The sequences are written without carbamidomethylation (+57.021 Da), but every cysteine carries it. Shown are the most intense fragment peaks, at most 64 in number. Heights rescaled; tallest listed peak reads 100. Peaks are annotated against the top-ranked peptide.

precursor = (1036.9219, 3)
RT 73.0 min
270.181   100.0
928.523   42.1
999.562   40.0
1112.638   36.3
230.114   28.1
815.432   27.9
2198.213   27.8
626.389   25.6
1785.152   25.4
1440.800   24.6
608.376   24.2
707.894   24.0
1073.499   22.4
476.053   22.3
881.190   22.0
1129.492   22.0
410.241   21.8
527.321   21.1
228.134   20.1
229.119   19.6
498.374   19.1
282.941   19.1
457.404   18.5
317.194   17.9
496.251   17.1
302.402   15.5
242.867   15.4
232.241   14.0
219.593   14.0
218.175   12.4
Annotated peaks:
317.19 → y3
815.43 → y8
928.52 → y9
999.56 → y10
1112.64 → y11
1440.80 → y14
270.18 → b3
527.32 → b6
626.39 → b7
608.38 → b7-H2O
228.13 → int(NL)
230.11 → int(QT)
Possible peptides:
#1 VVAIGSVVGTIQSISEQTNLLALNAAIEAAR (probable, 90%)
Mods: none
Molecular formula: C135H234N38O45
Calculated mass: 3107.7190 Da
Mass error: +8.0 ppm
Intensity explained: 54%
Observed mass: 3107.744 Da
Order not shown by the fragments: V1-A3, I4-S6, V8-Q17, T18-L20, N24-E28, A29-R31

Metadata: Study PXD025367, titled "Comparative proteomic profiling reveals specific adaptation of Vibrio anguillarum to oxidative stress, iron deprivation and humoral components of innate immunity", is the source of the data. Species: Vibrio anguillarum. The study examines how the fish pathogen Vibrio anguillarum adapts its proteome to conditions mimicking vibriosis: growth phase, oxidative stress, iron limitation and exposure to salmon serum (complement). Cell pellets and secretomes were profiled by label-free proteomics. Enzyme used for proteolysis: trypsin. Spectra were recorded on Q Exactive using HCD fragmentation.